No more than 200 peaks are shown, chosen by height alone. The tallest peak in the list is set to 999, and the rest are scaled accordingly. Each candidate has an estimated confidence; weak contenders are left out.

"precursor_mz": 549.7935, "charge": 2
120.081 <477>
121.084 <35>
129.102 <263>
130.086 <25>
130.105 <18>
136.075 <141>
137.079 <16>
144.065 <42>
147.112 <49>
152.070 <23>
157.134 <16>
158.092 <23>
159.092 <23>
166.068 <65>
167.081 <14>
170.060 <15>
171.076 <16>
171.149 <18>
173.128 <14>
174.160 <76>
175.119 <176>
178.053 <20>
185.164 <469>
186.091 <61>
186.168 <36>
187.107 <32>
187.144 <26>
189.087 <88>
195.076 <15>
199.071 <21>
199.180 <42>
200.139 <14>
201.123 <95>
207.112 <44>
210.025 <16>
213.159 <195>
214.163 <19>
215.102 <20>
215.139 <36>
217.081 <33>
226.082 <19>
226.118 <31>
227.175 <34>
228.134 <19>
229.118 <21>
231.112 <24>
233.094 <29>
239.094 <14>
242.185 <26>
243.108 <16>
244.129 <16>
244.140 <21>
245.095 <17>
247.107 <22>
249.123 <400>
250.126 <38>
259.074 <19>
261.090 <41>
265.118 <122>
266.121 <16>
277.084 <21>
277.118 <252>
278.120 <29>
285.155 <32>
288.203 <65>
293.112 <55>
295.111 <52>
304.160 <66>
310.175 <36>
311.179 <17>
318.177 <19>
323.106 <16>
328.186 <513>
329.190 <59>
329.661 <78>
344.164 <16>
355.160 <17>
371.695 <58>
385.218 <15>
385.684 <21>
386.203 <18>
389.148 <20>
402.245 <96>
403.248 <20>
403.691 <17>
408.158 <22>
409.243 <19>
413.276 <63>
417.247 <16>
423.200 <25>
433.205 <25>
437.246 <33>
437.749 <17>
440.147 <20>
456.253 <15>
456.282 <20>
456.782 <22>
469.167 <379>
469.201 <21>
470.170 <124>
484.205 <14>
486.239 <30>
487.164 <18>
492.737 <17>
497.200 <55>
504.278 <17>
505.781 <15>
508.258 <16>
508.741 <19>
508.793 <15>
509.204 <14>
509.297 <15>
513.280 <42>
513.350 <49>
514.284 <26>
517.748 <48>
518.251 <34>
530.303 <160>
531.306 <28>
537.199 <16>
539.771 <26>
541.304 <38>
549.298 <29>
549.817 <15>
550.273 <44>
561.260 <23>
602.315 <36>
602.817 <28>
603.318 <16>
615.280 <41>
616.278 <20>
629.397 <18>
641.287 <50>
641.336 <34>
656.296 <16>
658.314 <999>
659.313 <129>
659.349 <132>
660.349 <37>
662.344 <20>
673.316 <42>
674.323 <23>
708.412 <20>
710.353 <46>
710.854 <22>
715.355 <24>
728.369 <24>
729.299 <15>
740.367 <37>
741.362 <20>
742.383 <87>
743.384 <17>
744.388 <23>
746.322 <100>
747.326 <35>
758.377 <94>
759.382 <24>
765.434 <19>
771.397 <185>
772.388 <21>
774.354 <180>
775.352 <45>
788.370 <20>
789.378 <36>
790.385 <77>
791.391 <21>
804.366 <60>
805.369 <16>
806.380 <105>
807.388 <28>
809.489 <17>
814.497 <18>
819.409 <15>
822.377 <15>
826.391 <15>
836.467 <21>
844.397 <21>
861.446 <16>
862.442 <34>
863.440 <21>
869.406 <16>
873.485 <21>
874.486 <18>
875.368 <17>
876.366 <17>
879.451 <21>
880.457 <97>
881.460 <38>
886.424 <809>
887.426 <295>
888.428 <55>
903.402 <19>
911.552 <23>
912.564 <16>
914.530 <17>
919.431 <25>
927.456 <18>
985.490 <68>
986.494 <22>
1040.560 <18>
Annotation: y1-NH3 (158.092); y1 (175.119); a2 (185.164); a2 isotope (186.168); b2 (213.159); b2 isotope (214.163); y2 (304.160); b3-H2O (310.175); b3-H2O isotope (311.179); b3 (328.186); b3 isotope (329.190); y5++ (329.661); internal PQE (355.160); y6++ (386.203); y3 (433.205); internal PQEE (484.205); y4 (561.260); y5-NH3 (641.287); y5 (658.314); y5 isotope (659.313); y6 (771.397); y7 (886.424); y7 isotope (887.426); y7 2nd isotope (888.428); y8 (985.490); y8 isotope (986.494)
Peptide: LVDIPQEER
Match confidence: confident
Mods: none; Elemental formula: C47H79N13O17; Calculated monoisotopic mass: 1097.5717 Da; Share of listed intensity explained: 37%; Bonds covered: 8 of 8; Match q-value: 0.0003; From protein: 1,3-beta-glucan synthase (GSC1, A0A1D8PCT0); Protein positions: 416-424; Precursor neutral mass: 1097.572 Da

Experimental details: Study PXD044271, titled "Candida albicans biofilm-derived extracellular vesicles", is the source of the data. Sample from Candida albicans. Proteomic identification of proteins carried by extracellular vesicles isolated from 48-h biofilms of Candida albicans, used to study the vesicles' roles in caspofungin tolerance, biofilm detachment and proteolytic activity. The deposited run covers vesicles from strain SC5314. Sample details: strain: SC5314; material: biofilm-derived extracellular vesicles; medium: RPMI 1640 with HEPES; time: 48 h biofilm growth. Protease for the digest: trypsin. Tandem mass spectra were obtained on Q Exactive HF.